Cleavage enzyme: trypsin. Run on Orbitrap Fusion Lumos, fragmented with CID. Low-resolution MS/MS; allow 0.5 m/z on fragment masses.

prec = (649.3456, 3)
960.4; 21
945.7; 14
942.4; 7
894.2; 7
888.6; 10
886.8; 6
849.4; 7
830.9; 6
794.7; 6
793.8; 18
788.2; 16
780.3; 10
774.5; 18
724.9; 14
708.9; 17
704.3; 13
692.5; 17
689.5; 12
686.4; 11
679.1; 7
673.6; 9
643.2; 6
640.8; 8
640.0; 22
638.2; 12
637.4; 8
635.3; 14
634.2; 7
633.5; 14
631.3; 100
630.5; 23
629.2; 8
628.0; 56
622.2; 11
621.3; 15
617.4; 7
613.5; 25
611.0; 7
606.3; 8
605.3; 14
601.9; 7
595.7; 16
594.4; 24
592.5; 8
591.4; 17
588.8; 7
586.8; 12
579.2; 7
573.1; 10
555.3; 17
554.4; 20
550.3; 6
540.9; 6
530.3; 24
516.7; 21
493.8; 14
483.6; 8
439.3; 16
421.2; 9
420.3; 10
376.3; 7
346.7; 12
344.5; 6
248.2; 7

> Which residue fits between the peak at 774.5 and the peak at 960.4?
The residue mass of tryptophan (W) is 186.1, which matches the gap of 185.9.

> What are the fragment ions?
m/z 530.3: y4
m/z 774.5: y6 +ED
m/z 960.4: y7 +W
m/z 554.4: y8 2+ +M(+15.99)
m/z 628.0: y9 2+ +F
m/z 692.5: b4
m/z 346.7: b4 2+
m/z 420.3: b5 2+ +F
m/z 493.8: b6 2+ +M(+15.99)
m/z 586.8: b7 2+ +W
m/z 708.9: b9 2+ +ED

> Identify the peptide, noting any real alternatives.
(+229.16)-IIVHFM(+15.99)WEDVQQR
How sure: 99%